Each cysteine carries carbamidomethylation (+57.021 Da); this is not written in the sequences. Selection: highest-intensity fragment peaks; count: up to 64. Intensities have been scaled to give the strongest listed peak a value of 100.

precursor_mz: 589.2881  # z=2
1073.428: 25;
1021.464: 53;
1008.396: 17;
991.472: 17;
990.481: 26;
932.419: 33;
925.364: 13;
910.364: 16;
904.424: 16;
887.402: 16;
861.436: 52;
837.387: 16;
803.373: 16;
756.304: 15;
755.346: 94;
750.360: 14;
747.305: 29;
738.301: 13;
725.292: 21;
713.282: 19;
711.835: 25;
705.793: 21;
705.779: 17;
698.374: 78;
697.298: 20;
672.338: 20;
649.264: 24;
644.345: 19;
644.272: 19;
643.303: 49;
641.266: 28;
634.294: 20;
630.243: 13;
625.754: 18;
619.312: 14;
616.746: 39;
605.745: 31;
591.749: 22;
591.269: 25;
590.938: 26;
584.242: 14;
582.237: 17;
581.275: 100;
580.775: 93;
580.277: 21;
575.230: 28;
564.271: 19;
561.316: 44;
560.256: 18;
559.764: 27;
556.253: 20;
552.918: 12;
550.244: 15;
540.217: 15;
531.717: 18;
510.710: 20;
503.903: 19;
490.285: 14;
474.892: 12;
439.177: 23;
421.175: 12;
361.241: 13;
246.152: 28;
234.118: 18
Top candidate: RPSSMLMEAR (confidence 0.85) / something unlisted (confidence 0.15)
PTMs: none; Formula: C47H84N16O15S2; Calculated mass: 1176.5743 Da; Precursor mass error: -10.8 ppm; Intensity explained: 26%; Bond coverage: 6 of 9; Measured neutral mass: 1176.562 Da; Termini: one end was not made by the enzyme
Interpreted peaks: 246.152 -> y2 | 580.277 -> p-H2O 2+ | 580.775 -> p-NH3 2+ | 581.275 -> p-NH3 2+ isotope | 619.312 -> y5 | 644.345 -> a6 | 672.338 -> b6 | 803.373 -> b7 | 837.387 -> y7 | 904.424 -> a8 | 932.419 -> b8 | 1021.464 -> y9

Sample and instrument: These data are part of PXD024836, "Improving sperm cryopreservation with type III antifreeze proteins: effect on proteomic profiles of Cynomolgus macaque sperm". Sample details: organism: Macaca fascicularis; material: sperm. Proteins were proteolysed with trypsin. Instrument | timsTOF Pro.